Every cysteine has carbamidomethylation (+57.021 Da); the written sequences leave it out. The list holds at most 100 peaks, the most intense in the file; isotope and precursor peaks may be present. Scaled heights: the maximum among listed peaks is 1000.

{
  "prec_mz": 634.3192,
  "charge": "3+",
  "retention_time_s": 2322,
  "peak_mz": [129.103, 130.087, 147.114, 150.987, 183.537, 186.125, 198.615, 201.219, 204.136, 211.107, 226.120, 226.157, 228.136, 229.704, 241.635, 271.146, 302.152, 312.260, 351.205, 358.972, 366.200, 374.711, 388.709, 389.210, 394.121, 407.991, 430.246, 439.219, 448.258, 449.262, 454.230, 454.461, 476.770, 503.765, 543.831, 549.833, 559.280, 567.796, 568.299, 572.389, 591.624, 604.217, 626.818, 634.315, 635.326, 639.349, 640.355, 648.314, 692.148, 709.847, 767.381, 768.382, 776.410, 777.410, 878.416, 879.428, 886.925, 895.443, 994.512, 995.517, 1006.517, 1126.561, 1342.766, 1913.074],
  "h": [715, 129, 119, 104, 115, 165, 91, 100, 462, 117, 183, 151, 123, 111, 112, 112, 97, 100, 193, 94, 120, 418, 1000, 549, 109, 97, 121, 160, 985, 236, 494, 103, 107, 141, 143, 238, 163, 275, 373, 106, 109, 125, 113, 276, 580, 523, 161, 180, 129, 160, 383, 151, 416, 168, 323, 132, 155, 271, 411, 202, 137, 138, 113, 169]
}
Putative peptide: KPQVDAHMVQMSTPFGK
Certainty: 99%
Next best: none found
Precursor mass error: +1.2 ppm
Share of listed intensity explained: 71%
From protein: Probable tyrosyl-DNA phosphodiesterase (LOC113492318, A0A7E5VBB3)
Protein positions: 321-337
Protein's organism: Trichoplusia ni
Precursor neutral mass: 1899.936 Da
Annotation: y1-H2O (129.103), y1-NH3 (130.087), y1 (147.114), y2-H2O (186.125), y2 (204.136), internal PQ (226.120), b2 (226.157), internal QV (228.136), internal PFG (302.152), y3 (351.205), b7++ (388.709), b7++ isotope (389.210), y4-H2O (430.246), y8-H2O++ (439.219), y4 (448.258), y4 isotope (449.262), b8++ (454.230), b9++ (503.765), b10-NH3++ (559.280), b10++ (567.796), b10++ isotope (568.299), y16+++ (591.624), b6 (639.349), b6 isotope (640.355), internal PQVDAH (648.314), y7 (767.381), y7 isotope (768.382), b7 (776.410), b7 isotope (777.410), y8-NH3 (878.416), y8-NH3 isotope (879.428), y16++ (886.925), y8 (895.443), y9 (994.512), y9 isotope (995.517), b9 (1006.517)

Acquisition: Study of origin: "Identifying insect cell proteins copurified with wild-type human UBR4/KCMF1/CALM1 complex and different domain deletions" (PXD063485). Derived from Trichoplusia ni. The digest was prepared with trypsin. The instrument in this experiment was Orbitrap Exploris 480; ions were fragmented by HCD.